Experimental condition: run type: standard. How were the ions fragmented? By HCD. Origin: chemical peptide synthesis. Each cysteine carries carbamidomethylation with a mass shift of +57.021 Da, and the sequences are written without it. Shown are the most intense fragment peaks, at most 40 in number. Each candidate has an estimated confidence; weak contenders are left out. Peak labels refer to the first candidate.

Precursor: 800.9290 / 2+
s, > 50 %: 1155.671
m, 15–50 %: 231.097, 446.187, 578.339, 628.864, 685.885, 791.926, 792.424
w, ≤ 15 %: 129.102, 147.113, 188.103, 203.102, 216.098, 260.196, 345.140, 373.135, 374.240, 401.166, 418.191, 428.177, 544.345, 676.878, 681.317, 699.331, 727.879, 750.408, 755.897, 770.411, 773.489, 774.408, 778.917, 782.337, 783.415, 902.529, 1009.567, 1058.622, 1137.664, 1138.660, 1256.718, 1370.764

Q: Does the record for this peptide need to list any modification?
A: None.

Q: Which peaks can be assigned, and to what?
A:
129.10,y1-H2O
147.11,y1
188.10,NT-CO internal
203.10,a2
216.10,NT internal
231.10,b2
260.20,y2
345.14,b3
374.24,y3
418.19,a4
428.18,b4-H2O
446.19,b4
544.35,y5
578.34,y11 2+
628.86,y12 2+
676.88,y13-H2O 2+
681.32,b7-H2O
685.89,y13 2+
699.33,b7
727.88,b14 2+
750.41,y14 2+
773.49,y7
791.93,precursor-H2O 2+
792.42,precursor-NH3 2+
902.53,y8
1058.62,y10
1137.66,y11-H2O
1138.66,y11-H2O 13C
1155.67,y11
1256.72,y12
1370.76,y13

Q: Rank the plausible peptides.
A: TENTPGVETKGLNLK
Est. probability: 0.99

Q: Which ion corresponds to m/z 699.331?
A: m/z: 699.331 | Ion: b7 | Description: the first 7 residues (TENTPGV), charge 1+

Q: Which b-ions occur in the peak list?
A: b2, b3, b4, b7 and b14.